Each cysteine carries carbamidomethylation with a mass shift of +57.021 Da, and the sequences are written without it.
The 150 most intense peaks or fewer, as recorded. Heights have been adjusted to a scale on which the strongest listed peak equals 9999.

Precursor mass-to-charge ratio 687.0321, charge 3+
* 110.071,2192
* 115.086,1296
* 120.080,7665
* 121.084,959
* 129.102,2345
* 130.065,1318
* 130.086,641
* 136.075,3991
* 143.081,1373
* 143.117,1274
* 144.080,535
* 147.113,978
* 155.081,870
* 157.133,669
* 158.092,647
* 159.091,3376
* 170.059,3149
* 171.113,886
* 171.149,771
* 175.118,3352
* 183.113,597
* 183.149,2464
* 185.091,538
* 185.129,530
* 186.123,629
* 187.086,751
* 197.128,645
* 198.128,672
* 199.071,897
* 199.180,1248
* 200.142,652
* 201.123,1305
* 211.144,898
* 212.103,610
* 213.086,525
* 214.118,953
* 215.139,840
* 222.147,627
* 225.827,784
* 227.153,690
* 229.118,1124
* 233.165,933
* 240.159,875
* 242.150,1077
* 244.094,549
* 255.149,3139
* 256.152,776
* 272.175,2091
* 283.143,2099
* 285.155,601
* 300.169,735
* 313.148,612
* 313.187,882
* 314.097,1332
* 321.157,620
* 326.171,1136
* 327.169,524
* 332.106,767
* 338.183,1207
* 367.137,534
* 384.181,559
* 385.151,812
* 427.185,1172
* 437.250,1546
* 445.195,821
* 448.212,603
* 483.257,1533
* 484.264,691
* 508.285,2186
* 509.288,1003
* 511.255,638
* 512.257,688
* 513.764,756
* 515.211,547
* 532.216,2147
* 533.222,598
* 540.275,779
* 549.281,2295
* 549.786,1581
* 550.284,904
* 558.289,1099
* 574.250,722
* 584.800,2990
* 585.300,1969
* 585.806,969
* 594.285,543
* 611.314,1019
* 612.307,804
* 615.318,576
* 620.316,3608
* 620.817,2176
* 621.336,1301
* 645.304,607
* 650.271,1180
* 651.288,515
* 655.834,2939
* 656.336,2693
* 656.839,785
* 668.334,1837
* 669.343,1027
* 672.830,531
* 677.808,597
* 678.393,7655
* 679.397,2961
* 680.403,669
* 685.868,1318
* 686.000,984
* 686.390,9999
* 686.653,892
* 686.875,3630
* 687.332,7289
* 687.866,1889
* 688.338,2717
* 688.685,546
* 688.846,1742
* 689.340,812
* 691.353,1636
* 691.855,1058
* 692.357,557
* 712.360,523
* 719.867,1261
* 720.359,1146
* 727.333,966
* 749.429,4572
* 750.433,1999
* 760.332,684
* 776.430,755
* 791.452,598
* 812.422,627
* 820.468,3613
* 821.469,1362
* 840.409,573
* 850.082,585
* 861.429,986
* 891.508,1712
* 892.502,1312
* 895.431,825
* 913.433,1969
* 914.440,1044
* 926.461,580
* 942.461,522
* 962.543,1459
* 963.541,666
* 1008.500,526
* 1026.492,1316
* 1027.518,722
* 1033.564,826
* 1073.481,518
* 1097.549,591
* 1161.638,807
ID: GPGTAVGATGSGIAAAAAGLAVYR
Estimated confidence: 0.98
Mass error: -5.5 ppm | Intensity explained: 27% | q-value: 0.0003 | Precursor neutral mass: 2058.074 Da | Cleavage: one end was not made by the enzyme
Matched peaks: 136.075 immonium Y, 155.081 b2, 158.092 y1-NH3, 175.118 y1, 212.103 b3, 214.118 int(AAA), 242.150 int(GIA), 285.155 a4, 313.148 b4, 313.187 int(GIAA), 321.157 y2-NH3, 338.183 y2, 384.181 b5, 437.250 y3, 483.257 b6, 484.264 b6 M+1, 508.285 y4, 509.288 y4 M+1, 540.275 b7, 611.314 b8, 678.393 y6, 679.397 y6 M+1, 680.403 y6 M+2, 712.360 b9, 749.429 y7, 750.433 y7 M+1, 820.468 y8, 821.469 y8 M+1, 891.508 y9, 895.431 b12-H2O, 913.433 b12, 914.440 b12 M+1, 962.543 y10, 963.541 y10 M+1, 1008.500 b13-H2O, 1033.564 y11, 1097.549 b14

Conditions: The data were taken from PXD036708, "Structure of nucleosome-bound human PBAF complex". Species: Homo sapiens. Conditions of this sample: strain: Expi293F; material: purified recombinant PBAF complex bound to acetylated nucleosome; treatment: DSS cross-linking with ADP-BeF3. Proteins were proteolysed with trypsin. Peptides were fragmented with HCD and the spectra were recorded on Q Exactive.